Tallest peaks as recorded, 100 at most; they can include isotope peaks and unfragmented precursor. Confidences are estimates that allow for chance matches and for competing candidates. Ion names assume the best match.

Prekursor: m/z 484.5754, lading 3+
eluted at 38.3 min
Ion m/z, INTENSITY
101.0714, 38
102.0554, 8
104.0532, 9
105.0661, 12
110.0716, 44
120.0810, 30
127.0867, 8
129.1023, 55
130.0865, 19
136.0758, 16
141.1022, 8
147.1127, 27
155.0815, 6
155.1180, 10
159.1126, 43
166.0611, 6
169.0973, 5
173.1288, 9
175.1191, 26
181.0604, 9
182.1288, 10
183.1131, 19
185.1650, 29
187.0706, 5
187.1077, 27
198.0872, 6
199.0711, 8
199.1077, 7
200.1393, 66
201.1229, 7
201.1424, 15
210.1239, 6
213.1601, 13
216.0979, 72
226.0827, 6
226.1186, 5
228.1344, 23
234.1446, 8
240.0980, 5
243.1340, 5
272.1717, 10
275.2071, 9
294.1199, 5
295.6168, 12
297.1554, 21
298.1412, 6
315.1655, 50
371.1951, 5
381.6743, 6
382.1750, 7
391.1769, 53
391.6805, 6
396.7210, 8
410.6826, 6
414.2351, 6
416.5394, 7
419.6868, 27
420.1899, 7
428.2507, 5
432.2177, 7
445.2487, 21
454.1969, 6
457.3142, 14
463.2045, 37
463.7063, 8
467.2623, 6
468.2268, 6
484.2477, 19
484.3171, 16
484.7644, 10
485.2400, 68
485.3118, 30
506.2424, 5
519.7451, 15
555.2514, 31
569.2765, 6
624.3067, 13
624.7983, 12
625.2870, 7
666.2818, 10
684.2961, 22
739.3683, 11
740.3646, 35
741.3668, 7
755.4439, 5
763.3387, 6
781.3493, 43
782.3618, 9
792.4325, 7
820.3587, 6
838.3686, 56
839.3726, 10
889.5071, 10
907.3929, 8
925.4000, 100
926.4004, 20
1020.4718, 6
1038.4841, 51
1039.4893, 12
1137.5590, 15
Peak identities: 147.1127 [y_1 +K], 234.1446 [y_2 +S], 555.2514 [y_5 +SD[Dehydrated]H], 684.2961 [y_6 +E], 781.3493 [y_7 +P], 391.1769 [y_7++], 838.3686 [y_8 +G], 419.6868 [y_8++], 925.4000 [y_9 +S], 463.2045 [y_9++], 1038.4841 [y_10 +L], 519.7451 [y_10++], 1137.5590 [y_11 +V], 569.2765 [y_11++], 187.1077 [b_2 +VS], 315.1655 [b_3 +Q], 414.2351 [b_4 +V], 129.1023 [y_1-H2O], 130.0865 [y_1-NH3], 666.2818 [y_6-H2O], 763.3387 [y_7-H2O], 382.1750 [y_7-H2O++], 820.3587 [y_8-H2O], 410.6826 [y_8-H2O++], 907.3929 [y_9-H2O], 454.1969 [y_9-H2O++], 1020.4718 [y_10-H2O], 624.3067 [y_12-H2O++], 624.7983 [y_12-NH3++], 169.0973 [b_2-H2O], 297.1554 [b_3-H2O], 298.1412 [b_3-NH3], 159.1126 [a_2], 127.0867 [GP-CO internal], 155.0815 [GP internal], 173.1288 [LS-CO internal], 183.1131 [LS-H2O internal], 185.1650 [VL-CO internal], 198.0872 [SQ-H2O internal], 200.1393 [QV-CO internal], 201.1229 [LS internal], 213.1601 [VL internal], 216.0979 [SQ internal], 228.1344 [QV internal], 428.2507 [SQVL internal], 101.0714 [Q immonium], 102.0554 [E immonium], 110.0716 [H immonium], 201.1424 [QV-CO internal iso1], 391.6805 [y_7++ iso1], 420.1899 [y_8++ iso1], 463.7063 [y_9++ iso1], 839.3726 [y_8 iso1], 926.4004 [y_9 iso1], 1039.4893 [y_10 iso1]
Likeliest peptide: VSQVLSGPESD[Dehydrated]HSK
Confidence: moderate
Competing matches: VSQVLSGPES[Dehydrated]DHSK (very low)
These differ only in where the modification sits.
Protein: Meprin A subunit beta (Mep1b, Q61847) | Position in protein: 289-302 | Taxon: Mus musculus | Precursor neutral mass: 1450.704 Da

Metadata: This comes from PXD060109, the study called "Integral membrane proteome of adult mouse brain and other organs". Origin (species): Mus musculus. Recorded for this sample: genotype: wild type; material: kidney; extract: integral membrane fraction (carbonate-extracted); time: adult. Cleavage enzyme: trypsin.